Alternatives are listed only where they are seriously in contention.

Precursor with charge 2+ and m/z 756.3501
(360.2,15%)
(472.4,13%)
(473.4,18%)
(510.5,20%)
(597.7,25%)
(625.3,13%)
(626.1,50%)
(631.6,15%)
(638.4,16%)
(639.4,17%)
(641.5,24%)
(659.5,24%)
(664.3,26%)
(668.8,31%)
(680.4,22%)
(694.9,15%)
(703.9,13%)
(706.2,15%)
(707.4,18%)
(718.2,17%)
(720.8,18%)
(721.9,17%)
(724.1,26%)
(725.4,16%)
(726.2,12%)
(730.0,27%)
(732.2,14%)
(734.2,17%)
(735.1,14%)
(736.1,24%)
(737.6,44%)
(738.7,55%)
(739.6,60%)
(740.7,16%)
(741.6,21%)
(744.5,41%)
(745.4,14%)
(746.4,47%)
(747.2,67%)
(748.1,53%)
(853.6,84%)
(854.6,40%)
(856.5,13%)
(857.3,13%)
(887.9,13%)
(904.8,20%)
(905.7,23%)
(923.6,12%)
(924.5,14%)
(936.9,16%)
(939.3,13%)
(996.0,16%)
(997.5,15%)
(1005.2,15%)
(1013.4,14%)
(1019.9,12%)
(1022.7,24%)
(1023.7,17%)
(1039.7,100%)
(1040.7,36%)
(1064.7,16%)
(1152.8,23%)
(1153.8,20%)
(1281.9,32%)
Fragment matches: [(1039.7, "y8"), (853.6, "y7"), (747.2, "p-H2O++"), (739.6, "y6"), (854.6, "y7 13C"), (1040.7, "y8 13C"), (1281.9, "y10"), (641.5, "b5-H2O"), (659.5, "b5"), (1152.8, "y9"), (1153.8, "y9 13C"), (510.5, "y4"), (473.4, "b4"), (740.7, "y6 13C"), (631.6, "a5"), (360.2, "b3")]
Top candidate: VMELWNNDTSFR 99%
Chemical formula: C66H98N18O21S | Calculated monoisotopic mass: 1510.6875 Da | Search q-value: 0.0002 | Measured neutral mass: 1510.686 Da | Order not shown by the fragments: V1-M2, N7-D8, T9-R12

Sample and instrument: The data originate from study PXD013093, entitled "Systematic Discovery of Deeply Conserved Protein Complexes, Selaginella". Taxon: Selaginella moellendorffii. Recorded for this sample: run type: fraction series; material: green tissue; extract: native protein extract, size exclusion chromatography; fraction: SEC fraction 05. Enzymatic digestion was performed using trypsin. Instrument for these spectra: Orbitrap Fusion Lumos. Fragments were measured at unit resolution, so match them within 0.5 m/z.